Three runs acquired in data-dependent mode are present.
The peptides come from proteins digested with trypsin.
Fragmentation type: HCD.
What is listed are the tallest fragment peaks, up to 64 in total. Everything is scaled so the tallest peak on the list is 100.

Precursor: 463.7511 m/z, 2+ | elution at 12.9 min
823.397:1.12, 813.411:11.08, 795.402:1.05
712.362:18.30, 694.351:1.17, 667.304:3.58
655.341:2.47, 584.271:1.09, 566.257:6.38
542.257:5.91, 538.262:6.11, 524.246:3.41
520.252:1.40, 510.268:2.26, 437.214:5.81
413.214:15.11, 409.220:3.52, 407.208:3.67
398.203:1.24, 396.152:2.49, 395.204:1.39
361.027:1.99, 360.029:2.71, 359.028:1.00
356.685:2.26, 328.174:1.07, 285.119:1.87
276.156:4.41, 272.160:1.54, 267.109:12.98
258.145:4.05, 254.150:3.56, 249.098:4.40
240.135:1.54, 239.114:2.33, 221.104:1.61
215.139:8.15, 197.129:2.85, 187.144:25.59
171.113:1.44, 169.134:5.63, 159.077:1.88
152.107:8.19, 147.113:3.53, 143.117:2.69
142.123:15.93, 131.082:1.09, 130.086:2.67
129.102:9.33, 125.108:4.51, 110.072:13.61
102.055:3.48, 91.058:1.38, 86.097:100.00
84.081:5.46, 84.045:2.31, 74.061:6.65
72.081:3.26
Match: LTGLEHEK [confident]
Mods: none; Formula: C40H67N11O14; Precursor neutral mass: 925.488 Da; Stretches of unproven order: none
Ion assignments:
  86.097 imm L/I
  187.144 a2+
  712.362 y6+
  413.214 y3+
  110.072 imm H
  267.109 internal-EH
  813.411 y7+
  129.102 y1-H2O+
  215.139 b2+
  74.061 imm T
  542.257 y4+
  437.214 internal-GLEH
  84.081 imm K-NH3
  276.156 y2+
  249.098 internal-EH-H2O
  258.145 y2-H2O+
  407.208 y7++
  254.150 b3-H2O+
  147.113 y1+
  102.055 imm E
  524.246 y4-H2O+
  197.129 b2-H2O+
  143.117 internal-GL-CO
  130.086 y1-NH3+
  396.152 internal-EHE
  655.341 y5+
  239.114 internal-EH-CO
  84.045 imm E-H2O
  356.685 y6++
  159.077 internal-TG
  272.160 b3+
  171.113 internal-GL
  395.204 y3-H2O+
  398.203 y7-H2O++
  694.351 y6-H2O+
  131.082 internal-TG-CO
  328.174 y5++
  795.402 y7-H2O+